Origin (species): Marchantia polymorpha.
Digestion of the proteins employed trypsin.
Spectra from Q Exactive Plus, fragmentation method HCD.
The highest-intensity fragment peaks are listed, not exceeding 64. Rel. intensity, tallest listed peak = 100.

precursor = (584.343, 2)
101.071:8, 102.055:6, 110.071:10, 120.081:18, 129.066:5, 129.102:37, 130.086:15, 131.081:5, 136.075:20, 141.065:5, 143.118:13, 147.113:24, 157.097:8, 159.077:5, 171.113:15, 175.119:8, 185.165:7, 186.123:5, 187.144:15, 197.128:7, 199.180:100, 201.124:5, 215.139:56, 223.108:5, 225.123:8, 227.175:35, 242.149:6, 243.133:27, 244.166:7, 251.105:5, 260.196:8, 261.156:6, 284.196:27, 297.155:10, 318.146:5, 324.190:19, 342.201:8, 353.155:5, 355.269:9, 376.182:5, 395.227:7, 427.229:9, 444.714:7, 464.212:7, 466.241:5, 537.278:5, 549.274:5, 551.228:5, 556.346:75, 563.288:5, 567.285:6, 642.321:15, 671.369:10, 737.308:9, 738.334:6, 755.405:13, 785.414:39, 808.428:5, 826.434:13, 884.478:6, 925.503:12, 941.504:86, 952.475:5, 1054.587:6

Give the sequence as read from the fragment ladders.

The precursor, m/z 584.343 with charge state 2+, has neutral mass 1166.671 Da.

y series, C-terminal residue first, counted from water plus a proton (19.018):
y1 147.113: +128.095 = K
y2 260.196: +113.083 = L/I
y ion 556.346: +296.150 = a gap of unknown composition
y ion 671.369: +115.023 = D
y ion 785.414: +114.045 = N
y ion 884.478: +99.064 = V
y ion 941.504: +57.026 = G
y ion 1054.587: +113.083 = L/I
Going from the last y ion to the whole peptide (MH+): 113.09 = L/I

The b ions, taken from the N-terminus, build up from a proton (1.007):
b2 227.175: +226.168 = maybe L/I + L/I
b3 284.196: +57.021 = G

The steps fix LLGVND[296.150]LK, where a mass stands for residues that they leave open. Each L may be isoleucine.

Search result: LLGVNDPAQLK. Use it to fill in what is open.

PAQ weighs 296.148, for the gap of 296.150.
The whole peptide comes to 1166.666 Da, against 1166.671 measured.

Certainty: near certain
Identified fragments: a2 = 199.180; y9 = 941.504; y5 = 556.346; y7 = 785.414; y1-18 = 129.102; b2 = 227.175; b3 = 284.196; y1 = 147.113; LG internal = 171.113; y1-17 = 130.086; LG-28 internal = 143.118; PAQ internal = 297.155; y6 = 671.369; GV internal = 157.097; imm. Q = 101.071; y2 = 260.196; QL internal = 242.149; y8 = 884.478; y10 = 1054.587